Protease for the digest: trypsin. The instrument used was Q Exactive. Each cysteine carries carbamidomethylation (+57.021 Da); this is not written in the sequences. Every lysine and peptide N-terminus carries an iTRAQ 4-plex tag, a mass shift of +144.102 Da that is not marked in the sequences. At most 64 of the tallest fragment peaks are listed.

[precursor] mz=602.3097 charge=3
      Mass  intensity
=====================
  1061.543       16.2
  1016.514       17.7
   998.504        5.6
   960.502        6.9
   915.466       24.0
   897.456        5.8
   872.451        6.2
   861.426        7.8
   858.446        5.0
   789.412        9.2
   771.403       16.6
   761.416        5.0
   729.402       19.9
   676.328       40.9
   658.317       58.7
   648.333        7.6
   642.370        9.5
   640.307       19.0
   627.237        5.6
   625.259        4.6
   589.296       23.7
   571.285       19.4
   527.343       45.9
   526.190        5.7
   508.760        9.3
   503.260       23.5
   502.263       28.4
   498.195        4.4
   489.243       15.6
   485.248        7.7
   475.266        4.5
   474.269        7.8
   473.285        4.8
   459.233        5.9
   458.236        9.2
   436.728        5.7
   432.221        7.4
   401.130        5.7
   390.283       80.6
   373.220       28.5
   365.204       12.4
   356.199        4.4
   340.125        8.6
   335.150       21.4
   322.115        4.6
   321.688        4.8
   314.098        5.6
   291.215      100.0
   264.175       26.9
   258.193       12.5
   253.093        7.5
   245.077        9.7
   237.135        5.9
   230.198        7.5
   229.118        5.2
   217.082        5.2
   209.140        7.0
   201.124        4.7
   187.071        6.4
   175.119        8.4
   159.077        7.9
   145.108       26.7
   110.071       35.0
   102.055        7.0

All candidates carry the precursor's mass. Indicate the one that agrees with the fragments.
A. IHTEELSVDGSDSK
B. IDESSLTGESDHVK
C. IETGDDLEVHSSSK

Pick B, IDESSLTGESDHVK. Matched b and y fragment ions: 2 for A, 19 for B and 2 for C.

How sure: 99%
Matched peaks: 102.06 E immonium | 110.07 H immonium | 145.11 intact tag | 159.08 int(TG) | 187.07 int(GE) | 201.12 int(SL) | 209.14 int(HV-CO) | 217.08 int(ES) | 230.20 a1 | 237.14 int(HV) | 245.08 int(DE) | 253.09 int(DH) | 258.19 b1 | 264.18 y3²⁺ | 291.22 y1 | 321.69 y4²⁺ | 322.12 int(SDH-H2O) | 340.13 int(SDH) | 356.20 y5-H2O²⁺ | 365.20 y5²⁺ | 373.22 b2 | 390.28 y2 | 458.24 y7²⁺ | 474.27 a3 | 502.26 b3 | 508.76 y8²⁺ | 527.34 y3 | 571.29 b4-H2O | 589.30 b4 | 642.37 y4 | 648.33 a5 | 658.32 b5-H2O | 676.33 b5 | 729.40 y5 | 761.42 a6 | 771.40 b6-H2O | 789.41 b6 | 858.45 y6 | 872.45 b7-H2O | 897.46 y7-H2O | 915.47 y7 | 998.50 y8-H2O | 1016.51 y8